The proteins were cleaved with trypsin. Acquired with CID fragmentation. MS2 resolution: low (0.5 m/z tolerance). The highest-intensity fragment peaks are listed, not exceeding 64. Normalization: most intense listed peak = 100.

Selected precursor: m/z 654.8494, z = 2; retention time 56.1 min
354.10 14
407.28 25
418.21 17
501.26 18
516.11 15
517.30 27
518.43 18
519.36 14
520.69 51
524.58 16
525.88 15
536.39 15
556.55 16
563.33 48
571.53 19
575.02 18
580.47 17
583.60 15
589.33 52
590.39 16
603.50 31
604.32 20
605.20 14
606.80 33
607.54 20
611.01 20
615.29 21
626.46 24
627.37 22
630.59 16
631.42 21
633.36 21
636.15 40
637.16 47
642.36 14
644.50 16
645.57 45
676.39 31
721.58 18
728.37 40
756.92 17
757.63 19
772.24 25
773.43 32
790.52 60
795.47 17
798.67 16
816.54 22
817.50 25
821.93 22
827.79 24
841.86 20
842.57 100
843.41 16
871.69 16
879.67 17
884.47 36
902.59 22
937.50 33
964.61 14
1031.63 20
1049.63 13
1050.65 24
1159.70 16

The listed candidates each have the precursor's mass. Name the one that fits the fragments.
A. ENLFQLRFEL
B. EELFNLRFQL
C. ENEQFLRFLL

Option B.

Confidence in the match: 99%
Fragment assignments: {"790.52": "y6", "589.33": "b9 2+", "563.33": "y4", "645.57": "precursor-H2O 2+", "728.37": "b6-H2O", "884.47": "b7-H2O", "937.50": "y7", "676.39": "y5", "407.28": "y3", "1050.65": "y8", "902.59": "b7", "633.36": "b5", "615.29": "b5-H2O", "1031.63": "b8-H2O", "501.26": "b4-H2O", "1159.70": "b9-H2O", "1049.63": "b8"}